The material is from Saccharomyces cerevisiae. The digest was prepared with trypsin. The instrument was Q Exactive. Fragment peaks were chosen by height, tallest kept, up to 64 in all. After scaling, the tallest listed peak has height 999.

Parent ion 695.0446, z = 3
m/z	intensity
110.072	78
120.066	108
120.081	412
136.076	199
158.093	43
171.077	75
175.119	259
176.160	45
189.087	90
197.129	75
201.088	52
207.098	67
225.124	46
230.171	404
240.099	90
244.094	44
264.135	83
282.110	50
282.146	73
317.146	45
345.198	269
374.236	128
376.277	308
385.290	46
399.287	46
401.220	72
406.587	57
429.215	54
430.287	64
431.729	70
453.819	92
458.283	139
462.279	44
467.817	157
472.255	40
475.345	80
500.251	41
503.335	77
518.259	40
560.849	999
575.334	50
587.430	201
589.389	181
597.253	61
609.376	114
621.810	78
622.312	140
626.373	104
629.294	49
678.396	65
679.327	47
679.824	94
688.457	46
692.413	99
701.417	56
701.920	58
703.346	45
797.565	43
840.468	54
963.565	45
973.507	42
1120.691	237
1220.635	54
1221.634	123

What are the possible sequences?
(+229.16)-K(+229.16)PIHADPPSFAEQST
Confidence: 99%

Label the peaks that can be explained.
H immonium 110.072 | y1 120.066 | F immonium 120.081 | y2-H2O 189.087 | y2 207.098 | intact tag 230.171 | int(PPS-H2O) 264.135 | int(PPS) 282.146 | y3-H2O 317.146 | b3^2 399.287 | int(PPSF) 429.215 | b4^2 467.817 | int(PPSFA) 500.251 | b5^2 503.335 | b6^2 560.849 | b1 587.430 | b7^2 609.376 | int(PPSFAE) 629.294 | b9-H2O^2 692.413 | b9^2 701.417 | b9^2 iso1 701.920 | b3 797.565 | b6 1120.691

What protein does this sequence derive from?
ATP synthase subunit beta, mitochondrial (ATP2, P00830), residues 148 to 162.

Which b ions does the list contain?
b1, b3, b4, b5, b6, b7 and b9.

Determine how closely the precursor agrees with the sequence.
The computed m/z is 695.0457; the error is therefore -1.5 ppm.